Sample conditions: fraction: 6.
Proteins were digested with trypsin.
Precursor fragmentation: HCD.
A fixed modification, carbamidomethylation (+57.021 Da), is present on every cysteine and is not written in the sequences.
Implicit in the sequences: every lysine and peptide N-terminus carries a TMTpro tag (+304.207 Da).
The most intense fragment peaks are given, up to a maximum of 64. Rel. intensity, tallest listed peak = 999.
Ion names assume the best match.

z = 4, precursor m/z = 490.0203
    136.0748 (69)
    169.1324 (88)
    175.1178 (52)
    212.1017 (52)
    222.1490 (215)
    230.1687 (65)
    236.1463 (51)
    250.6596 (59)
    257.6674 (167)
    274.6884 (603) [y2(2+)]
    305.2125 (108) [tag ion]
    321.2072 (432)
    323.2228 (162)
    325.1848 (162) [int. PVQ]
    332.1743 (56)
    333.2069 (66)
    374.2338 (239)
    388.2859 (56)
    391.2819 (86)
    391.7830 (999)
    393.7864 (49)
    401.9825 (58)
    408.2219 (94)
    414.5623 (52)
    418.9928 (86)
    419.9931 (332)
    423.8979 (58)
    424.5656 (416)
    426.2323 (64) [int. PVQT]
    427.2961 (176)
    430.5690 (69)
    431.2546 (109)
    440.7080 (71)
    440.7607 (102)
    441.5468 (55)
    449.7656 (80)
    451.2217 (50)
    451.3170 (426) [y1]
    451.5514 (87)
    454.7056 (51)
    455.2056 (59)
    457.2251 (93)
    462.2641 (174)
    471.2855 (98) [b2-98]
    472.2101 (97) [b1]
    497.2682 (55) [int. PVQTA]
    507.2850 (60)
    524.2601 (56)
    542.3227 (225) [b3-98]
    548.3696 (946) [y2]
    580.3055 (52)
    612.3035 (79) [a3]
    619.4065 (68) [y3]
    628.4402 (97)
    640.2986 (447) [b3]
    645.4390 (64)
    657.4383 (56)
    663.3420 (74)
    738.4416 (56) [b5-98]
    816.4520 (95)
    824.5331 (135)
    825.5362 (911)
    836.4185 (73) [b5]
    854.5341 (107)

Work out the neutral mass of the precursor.
Neutral mass: 1956.052 Da; formula: (m/z − 1.00728) × 4.

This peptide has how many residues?
Residues: 13.

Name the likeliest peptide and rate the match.
1) S[Phospho]PAPVQTATTAPK (prob. 0.99)

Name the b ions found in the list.
b1, b3 and b5.

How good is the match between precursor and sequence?
Theoretical m/z 490.0217; mass error -2.9 ppm.

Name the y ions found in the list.
y1, y2 and y3.